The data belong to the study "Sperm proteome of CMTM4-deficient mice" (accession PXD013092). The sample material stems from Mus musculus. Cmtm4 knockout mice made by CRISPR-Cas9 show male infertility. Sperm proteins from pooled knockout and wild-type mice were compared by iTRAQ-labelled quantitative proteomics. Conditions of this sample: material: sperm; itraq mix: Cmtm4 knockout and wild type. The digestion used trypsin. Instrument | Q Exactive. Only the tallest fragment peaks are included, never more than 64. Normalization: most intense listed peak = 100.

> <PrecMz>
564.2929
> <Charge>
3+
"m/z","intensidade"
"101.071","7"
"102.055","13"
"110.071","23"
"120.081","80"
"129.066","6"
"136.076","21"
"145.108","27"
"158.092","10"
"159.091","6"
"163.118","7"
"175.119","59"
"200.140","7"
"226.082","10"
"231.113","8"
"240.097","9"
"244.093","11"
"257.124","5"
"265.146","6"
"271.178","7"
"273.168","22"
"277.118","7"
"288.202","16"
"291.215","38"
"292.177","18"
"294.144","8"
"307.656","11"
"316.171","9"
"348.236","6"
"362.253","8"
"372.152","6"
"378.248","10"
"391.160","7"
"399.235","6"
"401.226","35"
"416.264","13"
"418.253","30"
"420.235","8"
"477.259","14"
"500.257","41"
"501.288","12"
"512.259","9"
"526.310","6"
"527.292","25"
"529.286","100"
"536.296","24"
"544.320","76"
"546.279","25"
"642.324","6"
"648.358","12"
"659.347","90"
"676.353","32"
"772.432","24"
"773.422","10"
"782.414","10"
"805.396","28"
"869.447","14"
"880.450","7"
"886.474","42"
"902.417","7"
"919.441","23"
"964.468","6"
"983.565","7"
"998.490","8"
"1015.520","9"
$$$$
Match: [iTRAQ4plex]-QQQFENLDQQLR
Probability correct: 0.99
Formula: C69[13C]3H115N22[15N]O24
Theoretical neutral mass: 1689.8556 Da
Error: +0.7 ppm
Matched intensity: 69%
Bond coverage: 11 of 11
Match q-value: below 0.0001
Protein match: Sorting nexin-2 (Snx2, Q9CWK8)
Precursor neutral mass: 1689.857 Da
Explained peaks: 175.119: y1, 288.202: y2, 416.264: y3, 544.320: y4, 659.347: y5, 772.432: y6, 886.474: y7, 1015.520: y8, 273.168: b1, 401.226: b2, 529.286: b3, 676.353: b4, 805.396: b5, 919.441: b6, 158.092: y1-NH3, 271.178: y2-NH3, 399.235: y3-NH3, 526.310: y4-H2O, 527.292: y4-NH3, 642.324: y5-NH3, 869.447: y7-NH3, 998.490: y8-NH3, 512.259: b3-NH3, 902.417: b6-NH3, 501.288: a3, 648.358: a4, 226.082: int EN-H2O, 244.093: int EN, 257.124: int QQ, 277.118: int FE, 372.152: int DQQ, 391.160: int FEN, 101.071: immonium Q, 102.055: immonium E, 120.081: immonium F, 145.108: intact tag